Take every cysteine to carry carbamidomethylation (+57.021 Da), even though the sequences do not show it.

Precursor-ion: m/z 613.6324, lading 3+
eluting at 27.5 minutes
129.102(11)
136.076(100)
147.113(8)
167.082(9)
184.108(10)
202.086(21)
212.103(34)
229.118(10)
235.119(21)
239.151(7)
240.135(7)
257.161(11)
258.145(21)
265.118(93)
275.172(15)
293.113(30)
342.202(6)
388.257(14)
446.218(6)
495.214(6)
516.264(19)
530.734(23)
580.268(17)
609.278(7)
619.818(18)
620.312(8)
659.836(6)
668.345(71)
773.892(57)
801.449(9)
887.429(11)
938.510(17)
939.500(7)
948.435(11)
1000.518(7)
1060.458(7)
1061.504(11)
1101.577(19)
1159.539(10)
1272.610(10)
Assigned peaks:
- 129.102: y1-H2O
- 136.076: immonium Y
- 147.113: y1
- 184.108: int PN-CO
- 212.103: int PN
- 235.119: int PH
- 257.161: y2-H2O
- 258.145: y2-NH3
- 265.118: a2
- 275.172: y2
- 293.113: b2
- 388.257: y3
- 446.218: int PNPH
- 516.264: y13 3+
- 609.278: int PNPHY
- 619.818: y10 2+
- 659.836: y11-NH3 2+
- 668.345: y11 2+
- 773.892: y13 2+
- 801.449: y7
- 938.510: y8
- 1101.577: y9
Candidate peptides:
1) YEPNPHYHENAVIQK, 99%
PTMs: none
Monoisotopic mass: 1837.8747 Da
Precursor error: +0.3 ppm
Share of listed intensity explained: 76%
Species: Homo sapiens
Neutral mass: 1837.875 Da
Stretches of unproven order: Y1-E2, P3-N4, E9-V12

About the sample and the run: Material from Homo sapiens was analysed. The peptides come from proteins digested with trypsin. Fragmented using HCD.